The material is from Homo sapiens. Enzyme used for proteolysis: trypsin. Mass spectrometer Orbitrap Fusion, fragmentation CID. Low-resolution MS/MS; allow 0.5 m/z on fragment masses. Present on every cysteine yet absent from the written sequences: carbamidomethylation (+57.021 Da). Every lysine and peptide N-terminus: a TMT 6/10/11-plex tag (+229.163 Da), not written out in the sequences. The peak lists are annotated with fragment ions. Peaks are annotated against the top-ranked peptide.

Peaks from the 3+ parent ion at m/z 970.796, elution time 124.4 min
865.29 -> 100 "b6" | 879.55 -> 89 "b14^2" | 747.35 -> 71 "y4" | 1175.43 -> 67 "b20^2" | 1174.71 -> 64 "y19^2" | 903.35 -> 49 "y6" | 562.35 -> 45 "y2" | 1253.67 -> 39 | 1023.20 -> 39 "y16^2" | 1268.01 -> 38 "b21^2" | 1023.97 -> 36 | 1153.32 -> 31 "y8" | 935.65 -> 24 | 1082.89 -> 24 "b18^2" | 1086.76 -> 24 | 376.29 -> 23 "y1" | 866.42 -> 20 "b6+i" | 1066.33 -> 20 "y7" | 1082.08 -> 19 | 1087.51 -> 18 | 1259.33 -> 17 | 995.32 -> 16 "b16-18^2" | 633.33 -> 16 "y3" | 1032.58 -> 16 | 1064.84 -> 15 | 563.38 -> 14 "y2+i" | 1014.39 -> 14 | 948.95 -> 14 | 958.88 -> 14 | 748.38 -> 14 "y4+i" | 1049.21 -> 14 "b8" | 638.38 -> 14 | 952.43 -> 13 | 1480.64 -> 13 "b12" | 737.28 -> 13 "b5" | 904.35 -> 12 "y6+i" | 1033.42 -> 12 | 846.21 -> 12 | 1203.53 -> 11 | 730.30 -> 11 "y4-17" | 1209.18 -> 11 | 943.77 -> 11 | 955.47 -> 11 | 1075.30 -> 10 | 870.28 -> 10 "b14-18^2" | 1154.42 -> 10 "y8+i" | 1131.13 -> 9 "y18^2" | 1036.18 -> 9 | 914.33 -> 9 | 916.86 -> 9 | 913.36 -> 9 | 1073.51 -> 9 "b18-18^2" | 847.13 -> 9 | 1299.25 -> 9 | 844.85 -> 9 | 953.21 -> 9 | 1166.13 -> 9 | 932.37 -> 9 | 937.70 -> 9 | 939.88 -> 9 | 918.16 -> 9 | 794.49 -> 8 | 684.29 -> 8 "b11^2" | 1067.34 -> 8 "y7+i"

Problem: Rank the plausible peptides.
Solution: DSMSSQPSCTGLNYSYGVNAWK
Confidence in the match: secure

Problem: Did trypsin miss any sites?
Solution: None.

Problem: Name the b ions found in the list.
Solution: b5, b6, b8, b11, b12, b14, b18, b20 and b21.

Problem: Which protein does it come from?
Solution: Zinc finger MYM-type protein 3 (ZMYM3, Q14202), residues 1051 to 1072.

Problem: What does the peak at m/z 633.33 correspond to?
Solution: The signal at m/z 633.33 corresponds to y3, namely the last 3 residues (AWK), charge 1+.